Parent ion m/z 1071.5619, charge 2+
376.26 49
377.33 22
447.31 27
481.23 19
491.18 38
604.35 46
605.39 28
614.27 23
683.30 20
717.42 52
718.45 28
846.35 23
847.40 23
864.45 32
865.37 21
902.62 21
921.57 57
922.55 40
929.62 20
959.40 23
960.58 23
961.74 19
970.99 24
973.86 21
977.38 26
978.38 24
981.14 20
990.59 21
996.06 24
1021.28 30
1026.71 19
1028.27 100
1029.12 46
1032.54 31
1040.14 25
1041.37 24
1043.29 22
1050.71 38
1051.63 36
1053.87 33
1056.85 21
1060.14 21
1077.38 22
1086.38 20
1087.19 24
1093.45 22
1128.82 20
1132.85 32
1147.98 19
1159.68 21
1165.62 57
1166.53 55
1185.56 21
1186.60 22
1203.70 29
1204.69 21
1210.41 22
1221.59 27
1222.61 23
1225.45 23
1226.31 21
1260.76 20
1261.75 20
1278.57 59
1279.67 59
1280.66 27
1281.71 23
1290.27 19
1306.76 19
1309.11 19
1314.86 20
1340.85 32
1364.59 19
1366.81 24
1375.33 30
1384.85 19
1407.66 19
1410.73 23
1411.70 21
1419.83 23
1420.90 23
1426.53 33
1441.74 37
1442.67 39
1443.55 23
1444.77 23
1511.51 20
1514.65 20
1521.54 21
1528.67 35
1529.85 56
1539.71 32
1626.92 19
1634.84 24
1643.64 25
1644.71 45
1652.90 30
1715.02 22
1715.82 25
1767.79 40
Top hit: LGGSLADSYLDEGFLLDK(+229.16)
Reliability: 0.99
Calculated monoisotopic mass: 2141.1095 Da | Matched intensity: 30% | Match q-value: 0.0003 | Source protein: T-complex protein 1 subunit beta (CCT2, P78371) | Taxon: Homo sapiens | Residues the ladder does not order: L1-D7, Y9-L10, G13-F14
Assignments: y1 (376.26), b6-H2O (481.23), y2 (491.18), y3 (604.35), b7 (614.27), b8-H2O (683.30), y4 (717.42), y4 13C (718.45), b9-H2O (846.35), y5 or b9 (864.45), y6 (921.57), y6 13C (922.55), b10-H2O (959.40), b10 (977.38), y7-H2O (1032.54), y7 (1050.71), y8 (1165.62), b12 (1221.59), b12 13C (1222.61), b13 or y9 (1278.57), b14-H2O (1407.66), y10 (1441.74), y10 13C (1442.67), y11 (1528.67)

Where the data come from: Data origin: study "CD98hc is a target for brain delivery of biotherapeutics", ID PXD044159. Biological source: Homo sapiens. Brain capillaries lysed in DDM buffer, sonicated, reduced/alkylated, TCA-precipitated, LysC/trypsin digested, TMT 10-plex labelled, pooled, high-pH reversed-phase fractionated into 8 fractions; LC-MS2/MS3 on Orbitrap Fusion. The digest was prepared with trypsin. Acquired on Orbitrap Fusion with CID. MS2 resolution: low (0.5 m/z tolerance).